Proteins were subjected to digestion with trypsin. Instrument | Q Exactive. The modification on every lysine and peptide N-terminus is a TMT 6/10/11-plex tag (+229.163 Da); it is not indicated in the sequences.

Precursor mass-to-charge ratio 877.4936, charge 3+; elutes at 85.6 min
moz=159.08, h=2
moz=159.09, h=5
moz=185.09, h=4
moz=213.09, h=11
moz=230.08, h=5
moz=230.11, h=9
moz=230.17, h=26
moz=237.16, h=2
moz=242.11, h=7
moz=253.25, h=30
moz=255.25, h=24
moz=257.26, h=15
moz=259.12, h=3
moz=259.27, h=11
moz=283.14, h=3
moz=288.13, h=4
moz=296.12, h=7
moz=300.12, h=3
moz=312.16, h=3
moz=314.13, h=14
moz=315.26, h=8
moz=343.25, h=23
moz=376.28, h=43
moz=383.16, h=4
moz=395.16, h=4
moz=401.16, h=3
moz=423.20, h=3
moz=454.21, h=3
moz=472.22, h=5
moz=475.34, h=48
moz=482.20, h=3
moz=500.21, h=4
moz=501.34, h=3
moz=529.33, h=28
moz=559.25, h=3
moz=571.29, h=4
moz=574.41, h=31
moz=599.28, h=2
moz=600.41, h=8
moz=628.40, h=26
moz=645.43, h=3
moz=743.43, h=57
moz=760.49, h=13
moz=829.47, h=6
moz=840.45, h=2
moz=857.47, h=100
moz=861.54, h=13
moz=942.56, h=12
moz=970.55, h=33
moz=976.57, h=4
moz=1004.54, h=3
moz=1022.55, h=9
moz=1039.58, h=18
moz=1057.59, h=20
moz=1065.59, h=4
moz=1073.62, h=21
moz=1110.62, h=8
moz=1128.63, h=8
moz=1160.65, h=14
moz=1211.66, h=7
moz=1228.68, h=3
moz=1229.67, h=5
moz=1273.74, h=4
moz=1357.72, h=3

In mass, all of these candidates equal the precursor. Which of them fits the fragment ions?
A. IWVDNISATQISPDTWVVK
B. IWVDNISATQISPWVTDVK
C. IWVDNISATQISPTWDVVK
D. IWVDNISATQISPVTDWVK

Best fit: A

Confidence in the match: near certain, 99%
Peak identities:
m/z 376.28: y(1)
m/z 475.34: y(2)
m/z 574.41: y(3)
m/z 760.49: y(4)
m/z 861.54: y(5)
m/z 976.57: y(6)
m/z 1073.62: y(7)
m/z 1160.65: y(8)
m/z 1273.74: y(9)
m/z 343.25: b(1)
m/z 529.33: b(2)
m/z 628.40: b(3)
m/z 743.43: b(4)
m/z 857.47: b(5)
m/z 970.55: b(6)
m/z 1057.59: b(7)
m/z 1128.63: b(8)
m/z 1229.67: b(9)
m/z 1357.72: b(10)
m/z 840.45: b(5)-NH3
m/z 1039.58: b(7)-H2O
m/z 1110.62: b(8)-H2O
m/z 1211.66: b(9)-H2O
m/z 315.26: a(1)
m/z 501.34: a(2)
m/z 600.41: a(3)
m/z 829.47: a(5)
m/z 942.56: a(6)
m/z 159.08: internal SA
m/z 185.09: internal SP
m/z 213.09: internal PD
m/z 230.08: internal DN
m/z 230.11: internal TQ
m/z 288.13: internal TW
m/z 296.12: internal PDT-H2O
m/z 300.12: internal SPD
m/z 314.13: internal PDT
m/z 401.16: internal SPDT
m/z 500.21: internal PDTW
m/z 599.28: internal PDTWV
m/z 159.09: immonium W
m/z 230.17: whole tag